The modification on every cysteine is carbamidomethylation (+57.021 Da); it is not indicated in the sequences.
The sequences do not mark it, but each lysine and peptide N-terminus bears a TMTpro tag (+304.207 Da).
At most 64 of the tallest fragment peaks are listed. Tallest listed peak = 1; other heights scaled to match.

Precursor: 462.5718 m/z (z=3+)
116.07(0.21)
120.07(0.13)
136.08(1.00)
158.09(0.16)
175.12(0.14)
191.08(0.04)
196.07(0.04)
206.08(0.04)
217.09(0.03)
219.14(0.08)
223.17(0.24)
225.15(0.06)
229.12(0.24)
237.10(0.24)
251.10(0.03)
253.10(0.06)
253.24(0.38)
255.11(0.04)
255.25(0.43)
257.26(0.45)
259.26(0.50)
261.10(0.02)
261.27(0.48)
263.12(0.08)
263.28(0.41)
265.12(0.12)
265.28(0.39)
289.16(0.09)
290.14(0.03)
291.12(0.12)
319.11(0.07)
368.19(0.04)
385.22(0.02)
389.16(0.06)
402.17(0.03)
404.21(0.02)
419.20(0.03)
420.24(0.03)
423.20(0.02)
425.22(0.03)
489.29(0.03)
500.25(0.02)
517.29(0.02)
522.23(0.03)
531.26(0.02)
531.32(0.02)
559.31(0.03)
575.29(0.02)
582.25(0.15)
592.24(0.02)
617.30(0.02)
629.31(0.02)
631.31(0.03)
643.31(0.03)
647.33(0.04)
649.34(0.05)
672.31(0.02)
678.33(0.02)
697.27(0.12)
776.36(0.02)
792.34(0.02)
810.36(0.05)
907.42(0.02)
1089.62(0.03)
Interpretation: DRLDYEDR
Match probability: 99%
Formula: C52[13C]7H93N15[15N]2O21 | Theoretical neutral mass: 1384.6907 Da | Error: +2.0 ppm | Explained intensity: 24% | Observed mass: 1384.694 Da | Residues whose order the peaks leave open: none
Identified fragments: Y immonium = 136.08, y1-NH3 = 158.09, y4 = 582.25, y1 = 175.12, y5 = 697.27, y6 = 810.36, b1 = 420.24, y2 = 290.14, b2-NH3 = 559.31, y3 = 419.20, y6-H2O = 792.34

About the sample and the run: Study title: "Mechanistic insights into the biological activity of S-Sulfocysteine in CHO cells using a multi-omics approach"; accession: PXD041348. Source species: Cricetulus griseus. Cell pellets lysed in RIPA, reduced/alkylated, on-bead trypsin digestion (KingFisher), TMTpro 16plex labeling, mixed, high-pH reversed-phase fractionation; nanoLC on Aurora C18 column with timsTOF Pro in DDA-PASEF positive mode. Sample conditions: run type: fraction series; strain: CHO-K1 GS; material: cells; extract: tryptic peptides, high pH reversed-phase fraction; fraction: fraction 1. The peptides come from proteins digested with trypsin. Spectra were acquired on timsTOF Pro.